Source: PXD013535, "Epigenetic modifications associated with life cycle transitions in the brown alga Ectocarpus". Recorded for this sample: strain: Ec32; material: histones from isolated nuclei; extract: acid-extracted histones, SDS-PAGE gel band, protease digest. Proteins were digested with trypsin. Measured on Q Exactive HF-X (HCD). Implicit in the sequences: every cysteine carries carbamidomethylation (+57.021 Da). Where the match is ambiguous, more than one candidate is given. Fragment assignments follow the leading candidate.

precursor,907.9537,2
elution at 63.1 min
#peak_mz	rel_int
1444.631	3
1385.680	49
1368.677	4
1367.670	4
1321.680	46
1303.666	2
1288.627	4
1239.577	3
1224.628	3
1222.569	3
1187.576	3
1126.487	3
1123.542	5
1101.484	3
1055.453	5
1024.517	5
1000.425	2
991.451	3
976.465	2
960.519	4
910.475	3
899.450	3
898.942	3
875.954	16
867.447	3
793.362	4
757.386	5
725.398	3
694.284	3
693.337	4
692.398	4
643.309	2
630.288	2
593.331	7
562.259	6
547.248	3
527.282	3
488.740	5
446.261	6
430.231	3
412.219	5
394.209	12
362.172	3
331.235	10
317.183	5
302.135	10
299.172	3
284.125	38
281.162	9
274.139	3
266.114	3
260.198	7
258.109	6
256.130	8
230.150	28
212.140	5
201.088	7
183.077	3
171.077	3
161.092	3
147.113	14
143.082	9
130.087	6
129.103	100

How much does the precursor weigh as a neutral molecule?
By the relation M = (m/z − 1.00728) × 2, M is 1813.893 Da.

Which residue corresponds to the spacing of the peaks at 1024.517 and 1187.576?
The spacing of 163.059 matches tyrosine (Y), whose residue mass is 163.063.

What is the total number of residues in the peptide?
The peptide is 16 residues long.

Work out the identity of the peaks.
| m/z | ion |
|---|---|
| 129.103 | y1-18 |
| 130.087 | y1-17 |
| 147.113 | y1 |
| 183.077 | b2-18 |
| 201.088 | b2 |
| 212.140 | internal TK-18 |
| 230.150 | internal TK |
| 260.198 | y2 |
| 274.139 | a3 |
| 284.125 | b3-18 |
| 299.172 | internal STK-18 |
| 302.135 | b3 |
| 317.183 | internal STK |
| 331.235 | y3 |
| 362.172 | internal PTY |
| 412.219 | b4-18 |
| 430.231 | b4 |
| 446.261 | y4 |
| 488.740 | b9^2 |
| 527.282 | b5 |
| 547.248 | internal PTYNA |
| 562.259 | b10^2 |
| 593.331 | y5 |
| 692.398 | y6 |
| 693.337 | y12^2 |
| 694.284 | internal PTYNAM[+15.9949] |
| 757.386 | y13^2 |
| 875.954 | parent-64^2 |
| 898.942 | parent-18^2 |
| 899.450 | parent-17^2 |
| 910.475 | y8 |
| 960.519 | y9-64 |
| 976.465 | b9 |
| 1024.517 | y9 |
| 1187.576 | y10 |
| 1222.569 | b11 |
| 1224.628 | y11-64 |
| 1288.627 | y11 |
| 1321.680 | y12-64 |
| 1367.670 | y12-18 |
| 1368.677 | y12-18 isotope |
| 1385.680 | y12 |

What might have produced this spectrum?
[+42.0106]-ASTKPTYNAM[+15.9949]VFDAIK
Conf.: 0.99